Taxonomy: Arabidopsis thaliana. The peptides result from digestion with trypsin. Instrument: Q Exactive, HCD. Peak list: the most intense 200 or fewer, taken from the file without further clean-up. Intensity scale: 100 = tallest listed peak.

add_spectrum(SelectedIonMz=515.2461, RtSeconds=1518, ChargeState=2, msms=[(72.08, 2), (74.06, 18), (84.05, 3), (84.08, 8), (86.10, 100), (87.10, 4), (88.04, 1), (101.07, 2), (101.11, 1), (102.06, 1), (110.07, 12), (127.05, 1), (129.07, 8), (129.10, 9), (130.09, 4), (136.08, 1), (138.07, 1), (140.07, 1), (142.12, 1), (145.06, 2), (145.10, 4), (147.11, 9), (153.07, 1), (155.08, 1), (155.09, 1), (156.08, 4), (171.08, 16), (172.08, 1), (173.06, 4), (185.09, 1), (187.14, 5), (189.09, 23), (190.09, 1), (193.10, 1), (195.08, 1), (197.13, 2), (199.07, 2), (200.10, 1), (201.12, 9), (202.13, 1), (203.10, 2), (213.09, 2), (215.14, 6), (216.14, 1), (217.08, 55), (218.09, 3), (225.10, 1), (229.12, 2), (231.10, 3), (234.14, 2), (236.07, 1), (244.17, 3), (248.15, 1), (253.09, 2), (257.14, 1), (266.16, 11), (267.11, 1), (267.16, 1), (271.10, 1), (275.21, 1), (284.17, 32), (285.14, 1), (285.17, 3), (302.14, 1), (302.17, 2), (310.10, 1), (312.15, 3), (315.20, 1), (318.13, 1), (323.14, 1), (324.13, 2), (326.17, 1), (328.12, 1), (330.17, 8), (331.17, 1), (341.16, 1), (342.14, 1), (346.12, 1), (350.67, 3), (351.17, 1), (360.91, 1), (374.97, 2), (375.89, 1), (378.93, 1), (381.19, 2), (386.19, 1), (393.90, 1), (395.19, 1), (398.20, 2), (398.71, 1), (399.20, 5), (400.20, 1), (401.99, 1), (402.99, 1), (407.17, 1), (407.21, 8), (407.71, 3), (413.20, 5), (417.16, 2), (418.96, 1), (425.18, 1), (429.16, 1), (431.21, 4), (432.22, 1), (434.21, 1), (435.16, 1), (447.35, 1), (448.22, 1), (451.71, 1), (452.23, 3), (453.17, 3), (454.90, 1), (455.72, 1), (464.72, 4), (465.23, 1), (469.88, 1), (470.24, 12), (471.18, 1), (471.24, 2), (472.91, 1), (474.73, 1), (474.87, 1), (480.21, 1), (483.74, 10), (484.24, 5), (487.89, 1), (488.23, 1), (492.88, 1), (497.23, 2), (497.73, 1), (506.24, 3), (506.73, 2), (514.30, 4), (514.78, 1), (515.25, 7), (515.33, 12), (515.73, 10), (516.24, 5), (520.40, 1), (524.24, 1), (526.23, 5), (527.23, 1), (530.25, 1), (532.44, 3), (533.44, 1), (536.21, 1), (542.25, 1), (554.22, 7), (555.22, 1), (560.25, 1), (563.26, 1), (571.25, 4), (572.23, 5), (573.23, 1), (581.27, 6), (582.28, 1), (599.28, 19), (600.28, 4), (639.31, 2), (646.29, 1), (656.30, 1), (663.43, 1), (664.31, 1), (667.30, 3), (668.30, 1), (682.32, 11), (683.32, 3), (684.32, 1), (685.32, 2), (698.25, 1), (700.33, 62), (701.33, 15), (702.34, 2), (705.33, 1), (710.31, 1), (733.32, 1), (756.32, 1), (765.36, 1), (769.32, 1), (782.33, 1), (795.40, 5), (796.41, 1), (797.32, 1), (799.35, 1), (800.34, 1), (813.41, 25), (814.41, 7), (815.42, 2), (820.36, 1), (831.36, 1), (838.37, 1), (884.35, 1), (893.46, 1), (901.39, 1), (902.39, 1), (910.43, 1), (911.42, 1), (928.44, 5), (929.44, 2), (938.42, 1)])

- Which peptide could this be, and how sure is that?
  * TDITEADHK 99%

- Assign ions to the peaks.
  74.06 a1 | 84.05 imm E-18 | 84.08 imm K-17 | 86.10 imm L/I | 87.10 imm L/I 13C | 88.04 imm D | 101.11 imm K | 102.06 imm E | 110.07 imm H | 129.10 y1-18 | 130.09 y1-17 | 147.11 y1 | 187.14 internal IT-28 | 189.09 a2 | 190.09 a2 13C | 197.13 internal IT-18 | 199.07 b2-18 | 201.12 internal DI-28 | 202.13 internal DI-28 13C | 203.10 internal TE-28 | 213.09 internal TE-18 | 215.14 internal IT | 217.08 b2 | 218.09 b2 13C | 225.10 internal DH-28 | 229.12 internal DI | 231.10 internal TE | 253.09 internal DH | 266.16 y2-18 | 267.16 y2-18 13C | 284.17 y2 | 285.17 y2 13C | 302.14 internal TEA | 302.17 a3 | 312.15 b3-18 | 324.13 internal ADH | 330.17 b3 | 331.17 b3 13C | 350.67 y6(2+) | 351.17 y6(2+) 13C | 381.19 y3-18 | 398.20 y7-18(2+) | 398.71 y7-18(2+) 13C | 399.20 y3 | 400.20 y3 13C | 407.21 y7(2+) | 407.71 y7(2+) 13C | 413.20 b4-18 | 417.16 internal TEAD | 431.21 b4 | 432.22 b4 13C | 452.23 y4-18 | 453.17 internal EADH | 455.72 y8-18(2+) | 464.72 y8(2+) | 465.23 y8(2+) 13C | 470.24 y4 | 471.24 y4 13C | 506.24 parent-18(2+) | 506.73 parent-17(2+) | 515.25 parent(2+) | 542.25 b5-18 | 560.25 b5 | 581.27 y5-18 | 599.28 y5 | 600.28 y5 13C | 682.32 y6-18 | 683.32 y6-18 13C | 684.32 y6-18 13C2 | 700.33 y6 | 701.33 y6 13C | 702.34 y6 13C2 | 795.40 y7-18 | 796.41 y7-18 13C | 813.41 y7 | 814.41 y7 13C | 815.42 y7 13C2 | 910.43 y8-18 | 911.42 y8-18 13C | 928.44 y8 | 929.44 y8 13C

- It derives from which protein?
  DEK domain-containing chromatin-associated protein 3 (DEK3, Q9SUA1), residues 148 to 156 (other genes whose proteins hold it: 4).

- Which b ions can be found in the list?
  b2, b3, b4 and b5.

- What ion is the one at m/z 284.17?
  m/z: 284.17 | Ion: y2 | Description: the last 2 residues (HK), charge 1+